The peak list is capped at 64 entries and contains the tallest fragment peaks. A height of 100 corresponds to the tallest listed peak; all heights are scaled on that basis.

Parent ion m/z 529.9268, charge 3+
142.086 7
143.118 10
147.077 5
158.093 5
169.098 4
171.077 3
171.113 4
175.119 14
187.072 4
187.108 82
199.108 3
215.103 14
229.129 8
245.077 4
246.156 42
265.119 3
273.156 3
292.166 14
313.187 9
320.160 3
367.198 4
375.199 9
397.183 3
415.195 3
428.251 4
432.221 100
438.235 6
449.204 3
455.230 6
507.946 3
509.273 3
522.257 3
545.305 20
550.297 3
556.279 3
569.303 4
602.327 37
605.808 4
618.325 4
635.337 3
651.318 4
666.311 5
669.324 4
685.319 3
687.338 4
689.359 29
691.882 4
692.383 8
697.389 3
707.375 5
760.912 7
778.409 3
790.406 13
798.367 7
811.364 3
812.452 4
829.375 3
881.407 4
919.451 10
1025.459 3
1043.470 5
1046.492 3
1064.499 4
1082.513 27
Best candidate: DVYKYETSGIGEAR [99%]
Elemental formula: C69H106N18O25; Theoretical neutral mass: 1586.7577 Da; Error: +0.6 ppm; Intensity explained: 79%; Bond coverage: 12 of 13; Organism: Mus musculus
Explained peaks:
  143.118 GI-CO internal
  158.093 y1-NH3
  171.113 GI internal
  175.119 y1
  187.072 GE internal
  187.108 a2
  215.103 b2
  229.129 y2-NH3
  246.156 y2
  273.156 y5++
  292.166 YK internal
  375.199 y3
  415.195 y4-NH3
  432.221 y4
  455.230 YKY internal
  522.257 KYET internal
  545.305 y5
  602.327 y6
  605.808 y11++
  651.318 b5-H2O
  669.324 b5
  687.338 y12++
  689.359 y7
  790.406 y8
  798.367 b6
  881.407 b7-H2O
  919.451 y9
  1025.459 b9-H2O
  1043.470 b9
  1064.499 y10-H2O
  1082.513 y10

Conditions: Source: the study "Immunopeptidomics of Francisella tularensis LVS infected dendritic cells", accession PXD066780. Prep note: protease digestion skipped. Instrument of acquisition: Q Exactive.